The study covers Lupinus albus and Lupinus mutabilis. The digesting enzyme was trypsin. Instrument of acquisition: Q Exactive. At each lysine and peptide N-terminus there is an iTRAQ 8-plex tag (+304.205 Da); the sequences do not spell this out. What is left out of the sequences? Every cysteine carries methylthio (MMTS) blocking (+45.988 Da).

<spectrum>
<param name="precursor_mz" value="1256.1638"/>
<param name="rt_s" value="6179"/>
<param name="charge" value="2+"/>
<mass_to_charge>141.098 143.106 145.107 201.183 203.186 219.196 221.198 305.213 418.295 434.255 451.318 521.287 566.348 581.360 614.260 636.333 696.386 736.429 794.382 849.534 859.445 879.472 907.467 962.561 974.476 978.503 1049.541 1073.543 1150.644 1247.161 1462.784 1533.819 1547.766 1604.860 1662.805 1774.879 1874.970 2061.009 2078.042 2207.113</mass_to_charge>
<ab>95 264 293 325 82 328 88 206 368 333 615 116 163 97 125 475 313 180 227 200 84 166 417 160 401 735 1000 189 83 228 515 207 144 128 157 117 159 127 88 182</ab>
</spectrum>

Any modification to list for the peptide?
No, none.

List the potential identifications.
ESDTGLAAPSQWDLVADK, probability 99%

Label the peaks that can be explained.
305.213: cleaved tag
434.255: b1
451.318: y1
521.287: b2
566.348: y2
614.260: PSQWD internal
794.382: b5
849.534: y5
879.472: y14-NH3++
907.467: b6
978.503: b7
1049.541: b8
1150.644: y7
1247.161: precursor-H2O++
1462.784: y10
1533.819: y11
1547.766: b12
1604.860: y12
1662.805: b13
2061.009: b17

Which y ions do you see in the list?
y1, y2, y5, y7, y10, y11 and y12.

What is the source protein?
Putative proteasome endopeptidase complex (Lalb_Chr15g0076641, A0A6A5P923, Lupinus albus), residues 60 to 77 (other genes whose proteins hold it: 2).

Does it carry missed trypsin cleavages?
No.

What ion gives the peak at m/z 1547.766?
The ion at m/z 1547.766 is b12, corresponding to the first 12 residues (ESDTGLAAPSQW), charge 1+.